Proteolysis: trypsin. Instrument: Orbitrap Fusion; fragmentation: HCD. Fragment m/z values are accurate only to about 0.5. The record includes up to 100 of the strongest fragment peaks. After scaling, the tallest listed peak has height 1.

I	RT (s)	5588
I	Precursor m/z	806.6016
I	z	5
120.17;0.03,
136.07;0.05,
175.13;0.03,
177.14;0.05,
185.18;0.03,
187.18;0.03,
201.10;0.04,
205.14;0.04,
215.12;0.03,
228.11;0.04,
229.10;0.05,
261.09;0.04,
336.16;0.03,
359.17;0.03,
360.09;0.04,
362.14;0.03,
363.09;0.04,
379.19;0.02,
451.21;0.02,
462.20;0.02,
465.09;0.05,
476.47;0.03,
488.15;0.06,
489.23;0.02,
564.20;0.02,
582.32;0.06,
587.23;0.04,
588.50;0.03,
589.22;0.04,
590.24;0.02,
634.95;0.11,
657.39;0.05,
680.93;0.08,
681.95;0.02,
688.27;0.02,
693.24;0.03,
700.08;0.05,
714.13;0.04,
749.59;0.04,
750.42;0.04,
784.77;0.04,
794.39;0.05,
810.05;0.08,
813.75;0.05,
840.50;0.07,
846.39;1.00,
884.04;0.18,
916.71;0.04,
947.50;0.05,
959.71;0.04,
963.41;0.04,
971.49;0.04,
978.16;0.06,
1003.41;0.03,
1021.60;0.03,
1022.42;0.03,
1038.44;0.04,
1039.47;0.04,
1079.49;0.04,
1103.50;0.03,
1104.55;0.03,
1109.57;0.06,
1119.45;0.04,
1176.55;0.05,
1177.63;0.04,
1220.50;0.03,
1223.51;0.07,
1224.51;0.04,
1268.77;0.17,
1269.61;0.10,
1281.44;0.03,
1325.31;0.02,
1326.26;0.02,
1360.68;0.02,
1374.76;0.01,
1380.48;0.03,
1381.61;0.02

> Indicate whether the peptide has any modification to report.
No, none.

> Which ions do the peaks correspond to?
175.13 -> y1 +R; 451.21 -> y3 +YL; 582.32 -> y4 +M; 1038.44 -> y8; 1109.57 -> y9 +A; 1223.51 -> y10 +N; 1360.68 -> y11 +H; 1268.77 -> y23++; 846.39 -> y23+++; 1325.31 -> y24++ +I; 884.04 -> y24+++; 205.14 -> b2 +GF; 336.16 -> b3 +M; 465.09 -> b4 +E; 564.20 -> b5 +V; 693.24 -> b6 +E; 794.39 -> b7 +T; 1022.42 -> b9 +PM; 1281.44 -> b11 +MQ; 1380.48 -> b12 +V; 177.14 -> a2; 120.17 -> imm F; 136.07 -> imm Y; 1224.51 -> y10 M+1; 1381.61 -> b12 M+1

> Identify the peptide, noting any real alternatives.
GFMEVETPMMQVIPGGAAARPFITHHNALDLDMYLR
Est. probability: 0.99

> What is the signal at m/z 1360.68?
m/z 1360.68 corresponds to y11, i.e. the last 11 residues (HNALDLDMYLR), charge 1+.

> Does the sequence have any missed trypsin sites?
Zero missed sites.